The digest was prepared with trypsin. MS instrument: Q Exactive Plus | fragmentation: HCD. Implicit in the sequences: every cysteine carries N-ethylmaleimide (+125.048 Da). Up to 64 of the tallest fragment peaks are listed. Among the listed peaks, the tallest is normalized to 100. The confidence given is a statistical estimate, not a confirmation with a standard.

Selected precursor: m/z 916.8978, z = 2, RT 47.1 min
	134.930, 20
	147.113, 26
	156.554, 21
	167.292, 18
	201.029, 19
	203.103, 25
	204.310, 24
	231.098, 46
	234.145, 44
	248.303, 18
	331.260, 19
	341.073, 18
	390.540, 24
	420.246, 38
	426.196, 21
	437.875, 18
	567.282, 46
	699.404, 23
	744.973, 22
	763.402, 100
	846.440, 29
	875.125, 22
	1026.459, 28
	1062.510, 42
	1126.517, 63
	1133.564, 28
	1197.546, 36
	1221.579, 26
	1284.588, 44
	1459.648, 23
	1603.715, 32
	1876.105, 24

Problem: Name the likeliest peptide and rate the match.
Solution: TEGSSSSATDM[Oxidation]PVM[Oxidation]SVSK (confidence 0.99)

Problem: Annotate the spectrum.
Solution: y7 = 763.40, y10 = 1126.52, b2 = 231.10, y5 = 567.28, y2 = 234.15, y12 = 1284.59, y10-64 = 1062.51, y4 = 420.25, y11 = 1197.55, y8-64 = 846.44, y1 = 147.11, a2 = 203.10, y7-64 = 699.40

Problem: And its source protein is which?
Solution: Autophagy-related protein 2 (Atg2, Q9VZX7), residues 1573 to 1590.